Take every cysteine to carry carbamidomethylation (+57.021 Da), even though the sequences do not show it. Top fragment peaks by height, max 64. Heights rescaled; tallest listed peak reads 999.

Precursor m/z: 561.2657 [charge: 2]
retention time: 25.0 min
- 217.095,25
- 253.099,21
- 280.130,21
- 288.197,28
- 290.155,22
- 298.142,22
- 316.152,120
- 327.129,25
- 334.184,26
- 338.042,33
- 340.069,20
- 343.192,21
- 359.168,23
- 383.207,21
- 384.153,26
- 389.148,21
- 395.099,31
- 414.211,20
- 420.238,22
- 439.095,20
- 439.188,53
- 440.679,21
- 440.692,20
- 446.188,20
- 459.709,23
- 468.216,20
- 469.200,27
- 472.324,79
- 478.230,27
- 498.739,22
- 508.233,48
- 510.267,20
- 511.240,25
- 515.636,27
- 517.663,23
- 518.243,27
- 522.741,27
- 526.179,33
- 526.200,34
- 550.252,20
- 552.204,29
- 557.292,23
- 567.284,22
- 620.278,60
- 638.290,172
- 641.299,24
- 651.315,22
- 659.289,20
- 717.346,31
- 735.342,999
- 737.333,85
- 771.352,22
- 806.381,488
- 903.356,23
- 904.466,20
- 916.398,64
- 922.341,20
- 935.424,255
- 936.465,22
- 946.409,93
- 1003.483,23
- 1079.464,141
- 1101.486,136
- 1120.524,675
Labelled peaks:
m/z 638.290: y(5)+
m/z 735.342: y(6)+ +P
m/z 806.381: y(7)+ +A
m/z 935.424: y(8)+ +E
m/z 468.216: y(8)++
m/z 316.152: b(3)+ +SVE
m/z 620.278: y(5)-H2O+
m/z 359.168: y(6)-H2O++
m/z 298.142: b(3)-H2O+
Potential peptides: {"SVEAPSFNDR": "highly likely, 90%"}
Theoretical neutral mass: 1120.5149 Da
Precursor mass error: +1.7 ppm
Species: Caulobacter vibrioides
Neutral mass: 1120.517 Da

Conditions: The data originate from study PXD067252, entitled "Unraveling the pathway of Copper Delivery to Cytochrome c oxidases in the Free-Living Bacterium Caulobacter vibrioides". Taxon: Caulobacter vibrioides NA1000. Sample details: strain: NA1000; material: whole cells. Cleaved with trypsin. Recorded on timsTOF Pro.